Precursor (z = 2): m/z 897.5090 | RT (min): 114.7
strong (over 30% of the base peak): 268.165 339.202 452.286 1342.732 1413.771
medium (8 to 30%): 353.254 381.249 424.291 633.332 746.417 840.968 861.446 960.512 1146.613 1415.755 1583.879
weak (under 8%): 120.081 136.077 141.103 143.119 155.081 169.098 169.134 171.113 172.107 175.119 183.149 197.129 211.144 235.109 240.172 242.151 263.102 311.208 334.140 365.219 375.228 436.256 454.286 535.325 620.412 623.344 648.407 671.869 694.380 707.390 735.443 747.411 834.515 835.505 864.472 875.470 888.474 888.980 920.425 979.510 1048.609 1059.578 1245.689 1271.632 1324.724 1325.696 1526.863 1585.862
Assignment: LPGIAPVSVVDIGSNSIR
Chance of being right: 99%
Other possibilities: -
Modifications: none
Elemental formula: C79H136N22O25
Theoretical neutral mass: 1793.0047 Da
Precursor error: -0.7 ppm
Observed mass: 1793.003 Da
Residues whose order the peaks leave open: G13-I17
Interpreted peaks:
141.103	internal AP-CO
143.119	internal GI-CO
155.081	internal PG
169.098	internal AP
169.134	internal PV-CO
171.113	internal GI
175.119	y1
183.149	a2
197.129	internal PV
211.144	b2
240.172	a3
242.151	internal GIA
268.165	b3
339.202	internal PGIA
353.254	a4
381.249	b4
424.291	a5
436.256	internal PGIAP
452.286	b5
535.325	internal PGIAPV
620.412	a7
623.344	y12++
633.332	y6
648.407	b7
671.869	y13++
707.390	y14++
735.443	b8
746.417	y7
834.515	b9
840.968	y17++
861.446	y8
960.512	y9
1048.609	b11
1059.578	y10
1146.613	y11
1245.689	y12
1324.724	y13-H2O
1325.696	y13-NH3
1342.732	y13
1413.771	y14
1526.863	y15
1583.879	y16

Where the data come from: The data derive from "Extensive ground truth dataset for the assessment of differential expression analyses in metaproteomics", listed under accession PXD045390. The protein sample was treated with trypsin for digestion. The spectra come from Orbitrap Exploris 480, and fragmentation was by HCD.